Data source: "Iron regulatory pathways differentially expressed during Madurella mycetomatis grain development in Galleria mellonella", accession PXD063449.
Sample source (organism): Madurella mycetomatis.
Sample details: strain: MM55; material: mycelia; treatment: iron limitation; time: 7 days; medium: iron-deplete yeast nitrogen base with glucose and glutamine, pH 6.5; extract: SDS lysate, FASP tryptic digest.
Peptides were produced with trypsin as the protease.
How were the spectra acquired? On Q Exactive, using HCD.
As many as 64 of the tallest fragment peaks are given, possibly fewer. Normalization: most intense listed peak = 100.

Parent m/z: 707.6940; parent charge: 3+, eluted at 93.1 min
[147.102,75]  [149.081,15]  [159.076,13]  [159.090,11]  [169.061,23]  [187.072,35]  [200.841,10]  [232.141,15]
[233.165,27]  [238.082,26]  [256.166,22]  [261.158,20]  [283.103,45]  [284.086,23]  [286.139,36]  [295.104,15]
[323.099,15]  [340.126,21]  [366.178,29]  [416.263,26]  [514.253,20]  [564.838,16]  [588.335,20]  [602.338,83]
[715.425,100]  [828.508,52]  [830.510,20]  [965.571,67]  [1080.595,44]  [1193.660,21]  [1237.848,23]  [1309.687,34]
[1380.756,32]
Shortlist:
* EGNGEGVVADIDHLIWAIGR (90%)
Theoretical neutral mass: 2120.0651 Da; Explained intensity: 64%; Protein match: Glutathione reductase (MMYC01_201999, A0A175WHE1); Taxon: Madurella mycetomatis
Fragment ions:
[147.102,75][?]  [149.081,15][?]  [159.076,13][a2]  [159.090,11][W immonium]  [169.061,23][b2-H2O]  [187.072,35][b2]  [200.841,10][?]  [232.141,15][y2]
[233.165,27][?]  [238.082,26][?]  [256.166,22][internal-GVV]  [261.158,20][?]  [283.103,45][b3-H2O]  [284.086,23][b3-NH3]  [286.139,36][internal-EGV]  [295.104,15][?]
[323.099,15][?]  [340.126,21][b4-H2O]  [366.178,29][internal-IDH]  [416.263,26][y4]  [514.253,20][?]  [564.838,16][?]  [588.335,20][y10-H2O++]  [602.338,83][y5]
[715.425,100][y6]  [828.508,52][y7]  [830.510,20][?]  [965.571,67][y8]  [1080.595,44][y9]  [1193.660,21][?]  [1237.848,23][?]  [1309.687,34][?]
[1380.756,32][?]